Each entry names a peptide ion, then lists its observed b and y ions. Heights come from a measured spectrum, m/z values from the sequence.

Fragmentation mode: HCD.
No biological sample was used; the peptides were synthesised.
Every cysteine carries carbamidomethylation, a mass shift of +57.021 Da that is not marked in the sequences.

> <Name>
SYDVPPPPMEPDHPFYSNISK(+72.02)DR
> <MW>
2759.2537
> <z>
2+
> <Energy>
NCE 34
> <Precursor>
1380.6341
#m/e	rel. int.	Annotation
175.119	3955	y1
251.103	3081	b2
366.130	9854	b3
891.453	1726	y7
1002.960	2103	y16²⁺
1051.486	7490	y17²⁺
1054.516	1099	y8
1100.012	2012	y18²⁺
1148.539	1367	y19²⁺
1298.638	6509	y10
1435.696	10000	y11
1647.776	4167	y13
$$$$

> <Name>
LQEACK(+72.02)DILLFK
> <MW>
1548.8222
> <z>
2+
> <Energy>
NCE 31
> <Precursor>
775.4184
#m/e	rel. int.	Annotation
147.113	4373	y1
242.150	10000	b2
294.181	5645	y2
371.193	4570	b3
407.265	2542	y3
442.230	202	b4
474.792	330	y7²⁺
520.349	2559	y4
602.260	55	b5
633.433	1364	y5
718.876	550	y11²⁺
748.460	1901	y6
948.576	2139	y7
1143.571	115	b9
$$$$

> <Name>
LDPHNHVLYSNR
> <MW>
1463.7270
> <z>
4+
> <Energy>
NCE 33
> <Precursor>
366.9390
#m/e	rel. int.	Annotation
175.119	4177	y1
229.118	2184	b2
289.162	2062	y2
357.670	1157	b6²⁺
376.194	7886	y3
407.204	512	b7²⁺
539.257	10000	y4
570.289	490	y9²⁺
652.341	6460	y5
714.332	1753	b6
751.410	927	y6
813.400	250	b7
888.469	790	y7
1002.512	398	y8
$$$$

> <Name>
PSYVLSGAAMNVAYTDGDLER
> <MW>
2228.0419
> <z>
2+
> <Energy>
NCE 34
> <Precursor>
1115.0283
#m/e	rel. int.	Annotation
175.119	10000	y1
185.092	3030	b2
348.155	5010	b3
417.246	2058	y3
447.224	2168	b4
589.294	2490	y5
1039.469	2722	y9
1454.658	3152	y13
1525.695	2440	y14
1582.717	4702	y15
1669.749	4253	y16
1782.833	4338	y17
$$$$

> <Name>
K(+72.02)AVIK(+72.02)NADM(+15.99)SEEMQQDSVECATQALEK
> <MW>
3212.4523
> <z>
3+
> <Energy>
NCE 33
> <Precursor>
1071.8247
#m/e	rel. int.	Annotation
147.113	2971	y1
272.160	4087	b2
276.155	1825	y2
371.229	10000	b3
389.239	2703	y3
460.277	3730	y4
484.313	3267	b4
588.335	2438	y5
684.429	1268	b5
689.383	2549	y6
760.420	2452	y7
798.472	1603	b6
984.536	1642	b8
1476.689	1643	b12
1507.175	1443	y26²⁺
$$$$

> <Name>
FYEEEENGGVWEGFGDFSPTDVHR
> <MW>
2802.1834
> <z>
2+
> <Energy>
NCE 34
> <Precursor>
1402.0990
#m/e	rel. int.	Annotation
175.119	5615	y1
311.139	3176	b2
312.178	3679	y2
411.246	10000	y3
440.182	2639	b3
526.273	1144	y4
569.224	1620	b4
627.321	590	y5
698.267	993	b5
724.374	8262	y6
811.406	4807	y7
827.309	1219	b6
941.352	359	b7
958.474	8394	y8
998.374	285	b8
1055.395	542	b9
1073.501	1230	y9
1130.522	6182	y10
1277.591	2031	y11
1334.612	9033	y12
1463.655	4436	y13
1649.734	5361	y14
1748.803	873	y15
1805.824	569	y16
1862.846	864	y17
1976.889	401	y18
$$$$